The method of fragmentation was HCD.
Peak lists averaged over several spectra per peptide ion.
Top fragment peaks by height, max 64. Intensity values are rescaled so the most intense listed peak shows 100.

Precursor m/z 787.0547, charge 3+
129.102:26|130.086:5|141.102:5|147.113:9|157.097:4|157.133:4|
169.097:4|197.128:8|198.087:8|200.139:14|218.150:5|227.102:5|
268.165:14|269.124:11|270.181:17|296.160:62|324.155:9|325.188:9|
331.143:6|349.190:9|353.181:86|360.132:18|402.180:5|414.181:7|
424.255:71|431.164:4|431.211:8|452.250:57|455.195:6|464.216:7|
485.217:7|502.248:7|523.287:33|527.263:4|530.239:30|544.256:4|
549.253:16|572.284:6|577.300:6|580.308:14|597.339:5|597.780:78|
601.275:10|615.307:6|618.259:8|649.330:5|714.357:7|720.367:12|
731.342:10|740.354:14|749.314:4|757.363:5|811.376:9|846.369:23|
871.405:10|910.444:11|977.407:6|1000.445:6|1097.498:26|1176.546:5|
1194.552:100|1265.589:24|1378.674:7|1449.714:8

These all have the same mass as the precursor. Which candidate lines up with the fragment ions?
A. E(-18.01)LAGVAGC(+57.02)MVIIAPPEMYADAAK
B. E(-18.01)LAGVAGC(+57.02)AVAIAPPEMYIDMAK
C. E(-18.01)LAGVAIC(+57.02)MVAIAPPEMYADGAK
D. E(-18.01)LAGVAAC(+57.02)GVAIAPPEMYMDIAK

B, that is, E(-18.01)LAGVAGC(+57.02)AVAIAPPEMYIDMAK. Compare the matched b and y ions: 9 for A, 21 for B, 7 for C and 19 for D.

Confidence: 0.99
What each peak is:
mz,ion
147.113,y(1) +K
218.150,y(2) +A
349.190,y(3) +M
464.216,y(4) +D
577.300,y(5) +I
871.405,y(7) +MY
1000.445,y(8) +E
1097.498,y(9) +P
549.253,y(9)++
1194.552,y(10) +P
597.780,y(10)++
1265.589,y(11) +A
1378.674,y(12) +I
1449.714,y(13) +A
296.160,b(3) +E(-18.01)LA
353.181,b(4) +G
452.250,b(5) +V
523.287,b(6) +A
580.308,b(7) +G
811.376,b(9) +C(+57.02)A
910.444,b(10) +V
129.102,y(1)-H2O
130.086,y(1)-NH3
200.139,y(2)-H2O
1176.546,y(10)-H2O
197.128,a(2)
268.165,a(3)
325.188,a(4)
424.255,a(5)
141.102,internal-AP-CO
157.097,internal-GV
169.097,internal-AP
227.102,internal-PE
324.155,internal-PPE
331.143,internal-C(+57.02)AV
360.132,internal-AGC(+57.02)A
402.180,internal-C(+57.02)AVA
455.195,internal-PPEM
618.259,internal-PPEMY
731.342,internal-PPEMYI
749.314,internal-PEMYID